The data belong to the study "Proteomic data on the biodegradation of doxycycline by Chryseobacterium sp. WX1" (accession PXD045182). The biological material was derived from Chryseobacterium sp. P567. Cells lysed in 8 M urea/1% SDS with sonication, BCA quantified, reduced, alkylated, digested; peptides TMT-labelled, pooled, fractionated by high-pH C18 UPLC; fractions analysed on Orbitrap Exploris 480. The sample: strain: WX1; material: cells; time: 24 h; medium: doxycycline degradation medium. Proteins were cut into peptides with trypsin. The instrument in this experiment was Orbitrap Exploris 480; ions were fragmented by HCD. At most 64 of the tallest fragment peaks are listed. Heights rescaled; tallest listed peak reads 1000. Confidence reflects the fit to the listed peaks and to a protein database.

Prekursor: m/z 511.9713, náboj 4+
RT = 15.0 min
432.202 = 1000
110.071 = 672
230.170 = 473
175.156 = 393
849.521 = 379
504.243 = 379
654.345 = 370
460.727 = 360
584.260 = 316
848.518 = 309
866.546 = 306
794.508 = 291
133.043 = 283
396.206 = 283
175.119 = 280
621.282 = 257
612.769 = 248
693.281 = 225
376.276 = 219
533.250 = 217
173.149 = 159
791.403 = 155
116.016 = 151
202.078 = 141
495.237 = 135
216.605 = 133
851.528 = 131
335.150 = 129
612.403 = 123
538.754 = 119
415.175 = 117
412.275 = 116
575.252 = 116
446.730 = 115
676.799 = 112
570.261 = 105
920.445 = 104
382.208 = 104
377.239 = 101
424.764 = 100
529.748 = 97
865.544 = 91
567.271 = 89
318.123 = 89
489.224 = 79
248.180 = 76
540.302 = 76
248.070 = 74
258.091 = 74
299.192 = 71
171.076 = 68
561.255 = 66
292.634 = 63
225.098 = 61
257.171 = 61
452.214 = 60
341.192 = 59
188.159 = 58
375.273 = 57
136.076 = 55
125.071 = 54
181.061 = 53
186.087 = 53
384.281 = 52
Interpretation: (tmt)-FYNHESC(cam)GQC(cam)TPC(cam)R [very high]
Cleavages seen: 13 of 13 | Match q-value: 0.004 | Residues whose order the peaks leave open: none
Interpreted peaks: 110.071 (imm. H), 133.043 (imm. C(cam)), 136.076 (imm. Y), 175.119 (y1), 186.087 (int(GQ)), 216.605 (y3++), 230.170 (intact tag), 248.070 (int(SC(cam))), 258.091 (int(PC(cam))), 318.123 (y2-NH3), 335.150 (y2), 377.239 (b1), 396.206 (b4++), 415.175 (y3-NH3), 432.202 (y3), 452.214 (b5-NH3++), 460.727 (b5++), 495.237 (b6-H2O++), 504.243 (b6++), 533.250 (y4), 540.302 (b2), 575.252 (b7-H2O++), 584.260 (b7++), 612.769 (b8++), 654.345 (b3), 676.799 (b9++), 693.281 (y5), 791.403 (b4), 920.445 (b5)